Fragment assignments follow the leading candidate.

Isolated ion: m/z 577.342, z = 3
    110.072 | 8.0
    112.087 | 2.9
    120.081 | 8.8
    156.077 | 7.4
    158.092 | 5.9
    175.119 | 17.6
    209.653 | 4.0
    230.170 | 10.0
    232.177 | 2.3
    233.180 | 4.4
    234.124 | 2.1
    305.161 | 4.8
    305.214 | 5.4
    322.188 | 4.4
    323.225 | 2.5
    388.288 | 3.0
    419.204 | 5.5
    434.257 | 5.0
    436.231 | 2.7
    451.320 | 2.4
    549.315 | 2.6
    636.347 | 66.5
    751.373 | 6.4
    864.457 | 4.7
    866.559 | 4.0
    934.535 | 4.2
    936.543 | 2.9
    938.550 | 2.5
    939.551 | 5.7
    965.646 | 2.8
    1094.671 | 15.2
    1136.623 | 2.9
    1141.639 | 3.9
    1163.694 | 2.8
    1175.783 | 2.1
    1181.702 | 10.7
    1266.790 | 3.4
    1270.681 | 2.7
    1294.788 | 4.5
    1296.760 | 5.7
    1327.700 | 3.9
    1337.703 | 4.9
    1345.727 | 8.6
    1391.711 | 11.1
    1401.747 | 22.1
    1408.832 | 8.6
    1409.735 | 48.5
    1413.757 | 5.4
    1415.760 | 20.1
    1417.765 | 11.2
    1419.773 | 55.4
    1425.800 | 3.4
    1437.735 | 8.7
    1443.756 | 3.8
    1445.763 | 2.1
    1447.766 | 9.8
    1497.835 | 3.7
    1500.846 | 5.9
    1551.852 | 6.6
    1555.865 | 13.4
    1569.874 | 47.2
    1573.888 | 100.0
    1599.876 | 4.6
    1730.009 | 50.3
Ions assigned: y(1) +R at 175.119; y(2) +F at 322.188; y(3) +N at 436.231; y(4) +L at 549.315; y(5) +S at 636.347; y(6) +D at 751.373; y(7) +L at 864.457; y(8) +K(tmtpro) at 1296.760; b(1) +(tmtpro)-E at 434.257; b(2) +K(tmtpro) at 866.559; b(4) +LD at 1094.671; b(5) +S at 1181.702; b(6) +L at 1294.788; b(7) +N at 1408.832; y(1)-NH3 at 158.092; y(2)-NH3 at 305.161; y(3)-NH3 at 419.204; b(5)-H2O at 1163.694; a(6) at 1266.790; parent at 1730.009; immonium R-NH3 at 112.087; immonium F at 120.081; intact tag at 305.214
Peptide: (tmtpro)-EK(tmtpro)LDSLNFR (99%)
Mods: a TMTpro tag on the N-terminus and a TMTpro tag on K2
Monoisotopic mass: 1729.0020 Da
Share of listed intensity explained: 34%
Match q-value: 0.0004
Protein match: Dystrophin-like (LOC103067867, A0A9F2R3D7)
Residues: 205-213
Organism: Python bivittatus
Neutral mass: 1729.004 Da
Residues the ladder does not order: none

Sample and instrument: The sample under study is from Python bivittatus. Experimental condition: material: heart ventricle tissue; mixed: pooled feeding timepoints (TMT multiplex). Proteins were cut into peptides with trypsin. Mass spectrometer used: Q Exactive HF-X. Where isotope peaks gave a fragment's charge, it was converted to its singly charged m/z.